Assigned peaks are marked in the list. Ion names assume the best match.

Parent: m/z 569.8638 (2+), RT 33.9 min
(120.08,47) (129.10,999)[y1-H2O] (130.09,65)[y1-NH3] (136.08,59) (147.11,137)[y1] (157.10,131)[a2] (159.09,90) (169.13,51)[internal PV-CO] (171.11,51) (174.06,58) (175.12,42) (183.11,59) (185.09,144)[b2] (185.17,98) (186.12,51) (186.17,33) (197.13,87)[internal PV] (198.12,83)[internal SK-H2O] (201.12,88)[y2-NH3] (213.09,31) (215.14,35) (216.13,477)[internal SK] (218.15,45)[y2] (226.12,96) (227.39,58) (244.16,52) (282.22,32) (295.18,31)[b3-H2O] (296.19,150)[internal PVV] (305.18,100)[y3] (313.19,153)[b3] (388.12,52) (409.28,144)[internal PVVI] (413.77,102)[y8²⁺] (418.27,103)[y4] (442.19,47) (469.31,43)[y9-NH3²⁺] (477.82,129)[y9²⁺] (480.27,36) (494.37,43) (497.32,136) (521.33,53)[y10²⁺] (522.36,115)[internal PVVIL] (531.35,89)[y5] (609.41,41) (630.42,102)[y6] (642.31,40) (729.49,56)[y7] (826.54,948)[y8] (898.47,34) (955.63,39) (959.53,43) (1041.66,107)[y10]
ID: PSKPVVILSAK 99%
Modifications: none; Formula: C53H95N13O14; Precursor mass error: +0.8 ppm; Share of listed intensity explained: 77%; Backbone bonds with an ion: 10 of 10; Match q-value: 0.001; Species: Escherichia coli; Stretches of unproven order: none

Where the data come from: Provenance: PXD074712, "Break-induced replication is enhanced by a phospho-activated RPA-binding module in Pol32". Species in the dataset: Escherichia coli and Saccharomyces cerevisiae. Sample details: material: recombinant Trx-Pol32 RBM (aa 248-264) fusion protein expressed in E. coli; treatment: in vitro kinase reaction with TAP-tagged Rim11. Digested with trypsin. The measurements used Orbitrap Exploris 480 as the mass spectrometer and HCD for fragmentation.